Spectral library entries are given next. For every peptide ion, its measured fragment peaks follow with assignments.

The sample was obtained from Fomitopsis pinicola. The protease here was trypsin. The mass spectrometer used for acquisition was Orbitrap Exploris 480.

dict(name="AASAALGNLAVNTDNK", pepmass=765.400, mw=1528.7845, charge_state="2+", mass=[122.619, 130.050, 136.076, 143.081, 147.077, 149.263, 153.317, 185.131, 212.104, 226.526, 226.557, 230.113, 277.155, 283.140, 285.806, 301.152, 354.174, 372.186, 591.275, 690.344, 761.381, 1028.472, 1045.528, 1158.628, 1159.611, 1403.260], intensity=[60, 152, 91, 87, 271, 67, 82, 64, 118, 137, 1000, 144, 70, 166, 67, 91, 96, 108, 138, 124, 101, 73, 258, 120, 84, 66], assignment=["", "", "", "b2", "", "", "", "", "b3-H2O", "", "", "b3", "", "b4-H2O", "", "b4", "b5-H2O", "b5", "y5", "y6", "y7", "", "y10", "y11", "", ""])
Confidence: 99%

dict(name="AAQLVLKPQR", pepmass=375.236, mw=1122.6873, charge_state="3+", mass=[120.081, 129.102, 130.086, 136.076, 143.081, 147.113, 173.128, 174.583, 174.700, 175.119, 185.165, 200.103, 200.182, 212.103, 213.161, 214.156, 226.541, 226.572, 228.249, 270.417, 272.174, 276.968, 280.985, 281.893, 281.932, 287.006, 292.680, 293.180, 295.018, 299.901, 343.927, 356.893, 357.069, 359.068, 370.744, 383.209, 400.231, 482.310, 482.802, 487.299, 528.327, 584.349, 641.406, 740.482, 794.757], intensity=[216, 381, 109, 512, 184, 171, 115, 76, 84, 330, 232, 124, 68, 116, 67, 112, 1000, 282, 74, 66, 71, 70, 110, 138, 77, 89, 144, 184, 123, 202, 82, 78, 272, 117, 76, 70, 368, 91, 122, 197, 124, 262, 280, 195, 74], assignment=["", "", "", "", "b2", "", "", "", "", "y1", "", "", "", "", "", "", "", "", "", "", "", "", "", "", "", "", "", "", "", "", "", "", "", "", "y6++", "y3-NH3", "y3", "", "y8-NH3++", "", "y4", "", "y5", "y6", ""])
Confidence: 99%